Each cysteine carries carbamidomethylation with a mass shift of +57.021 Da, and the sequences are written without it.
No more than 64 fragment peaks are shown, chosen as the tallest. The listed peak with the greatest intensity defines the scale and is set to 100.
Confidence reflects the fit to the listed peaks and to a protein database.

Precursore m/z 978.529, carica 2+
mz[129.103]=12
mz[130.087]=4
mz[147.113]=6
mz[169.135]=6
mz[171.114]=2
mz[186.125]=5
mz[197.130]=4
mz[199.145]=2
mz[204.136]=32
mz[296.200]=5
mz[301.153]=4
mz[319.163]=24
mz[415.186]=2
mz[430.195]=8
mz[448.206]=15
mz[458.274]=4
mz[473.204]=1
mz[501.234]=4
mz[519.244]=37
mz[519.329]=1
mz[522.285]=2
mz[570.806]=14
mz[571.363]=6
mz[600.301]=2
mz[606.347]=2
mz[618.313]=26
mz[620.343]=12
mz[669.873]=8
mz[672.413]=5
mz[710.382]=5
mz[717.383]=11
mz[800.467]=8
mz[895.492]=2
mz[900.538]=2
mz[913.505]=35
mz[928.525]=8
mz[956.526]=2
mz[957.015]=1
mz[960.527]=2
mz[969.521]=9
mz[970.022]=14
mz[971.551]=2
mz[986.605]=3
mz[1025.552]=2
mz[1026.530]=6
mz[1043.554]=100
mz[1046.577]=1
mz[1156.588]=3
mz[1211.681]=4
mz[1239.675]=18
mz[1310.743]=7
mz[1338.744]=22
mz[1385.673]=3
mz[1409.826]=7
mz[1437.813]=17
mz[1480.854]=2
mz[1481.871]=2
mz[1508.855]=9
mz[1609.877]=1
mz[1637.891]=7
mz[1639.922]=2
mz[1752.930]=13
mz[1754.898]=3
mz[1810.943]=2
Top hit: RTTVITQGADPVVVAEDGK - very strong, 99%
Mods: none | Order taken from the database: R1-V4, G8-A9
Fragment annotation: 1043.554 -> b10+ | 519.244 -> y5+ | 913.505 -> y9+ | 204.136 -> y2+ | 618.313 -> y6+ | 319.163 -> y3+ | 1338.744 -> b13+ | 1239.675 -> b12+ | 1437.813 -> b14+ | 448.206 -> y4+ | 570.806 -> b11++ | 970.022 -> precursor-NH3++ | 1752.930 -> b17+ | 129.103 -> y1-H2O+ | 620.343 -> b12++ | 717.383 -> y7+ | 1508.855 -> b15+ | 969.521 -> precursor-H2O++ | 928.525 -> b9+ | 430.195 -> y4-H2O+ | 669.873 -> b13++ | 800.467 -> b7+ | 1637.891 -> b16+ | 1409.826 -> a14+ | 1310.743 -> a13+ | 169.135 -> internal-PV-CO | 147.113 -> y1+ | 571.363 -> b5+ | 1026.530 -> b10-NH3+ | 296.200 -> internal-PVV | 186.125 -> y2-H2O+ | 672.413 -> b6+ | 197.130 -> internal-PV | 501.234 -> y5-H2O+ | 458.274 -> b4+ | 130.087 -> y1-NH3+ | 301.153 -> y3-H2O+ | 1211.681 -> a12+ | 1156.588 -> y12+ | 171.114 -> internal-VA | 1480.854 -> a15+ | 1025.552 -> b10-H2O+ | 895.492 -> y9-H2O+ | 415.186 -> internal-VAED | 199.145 -> internal-VV | 600.301 -> y6-H2O+ | 522.285 -> b10++

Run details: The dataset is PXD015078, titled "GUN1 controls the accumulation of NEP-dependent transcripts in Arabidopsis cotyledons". The sample analysed here came from Arabidopsis thaliana. The sample: strain: Col-0; genotype: wild type; material: seedlings (cotyledons); treatment: lincomycin; time: 6 days after sowing; extract: soluble protein fraction. Protease: trypsin. Run on Q Exactive.